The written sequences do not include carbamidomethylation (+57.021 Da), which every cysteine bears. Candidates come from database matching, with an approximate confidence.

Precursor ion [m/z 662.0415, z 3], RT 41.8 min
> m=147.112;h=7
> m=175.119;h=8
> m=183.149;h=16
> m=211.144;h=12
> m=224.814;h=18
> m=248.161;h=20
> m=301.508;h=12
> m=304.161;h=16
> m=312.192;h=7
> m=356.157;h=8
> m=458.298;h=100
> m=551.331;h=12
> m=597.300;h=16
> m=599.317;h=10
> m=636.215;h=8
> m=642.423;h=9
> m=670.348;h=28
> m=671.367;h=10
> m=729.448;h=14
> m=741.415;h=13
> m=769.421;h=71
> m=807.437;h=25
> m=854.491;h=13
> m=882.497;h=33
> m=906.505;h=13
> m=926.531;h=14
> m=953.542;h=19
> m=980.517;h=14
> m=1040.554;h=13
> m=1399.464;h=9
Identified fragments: [(147.112, "y1"), (183.149, "internal IP-CO"), (211.144, "internal IP"), (248.161, "y2"), (312.192, "internal PIT"), (458.298, "y4"), (599.317, "b5"), (642.423, "y6"), (670.348, "b6"), (729.448, "y7"), (769.421, "b7"), (882.497, "b8"), (926.531, "y9-H2O"), (953.542, "b9"), (1040.554, "b10")]
Ranking:
* LVRDDAVLASNTSAIPITK, 99%
Modified residues: none
Bonds covered: 11 of 18
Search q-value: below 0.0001
Source protein: 3-hydroxyacyl-CoA dehydrogenase family protein (OGH68_25120, A0ABY6IE16)
Location: 106-124
Organism: Streptomyces peucetius
Residues whose order the peaks leave open: L1-D5, N11-T12, A14-I15, P16-I17

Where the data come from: Origin (species): Streptomyces peucetius subsp. caesius. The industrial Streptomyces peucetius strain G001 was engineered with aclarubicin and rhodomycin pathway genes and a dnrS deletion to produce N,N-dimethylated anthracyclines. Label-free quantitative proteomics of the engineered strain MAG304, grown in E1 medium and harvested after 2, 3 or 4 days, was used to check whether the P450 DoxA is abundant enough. The digesting enzyme was trypsin. Acquisition details: instrument Q Exactive HF, fragmentation HCD.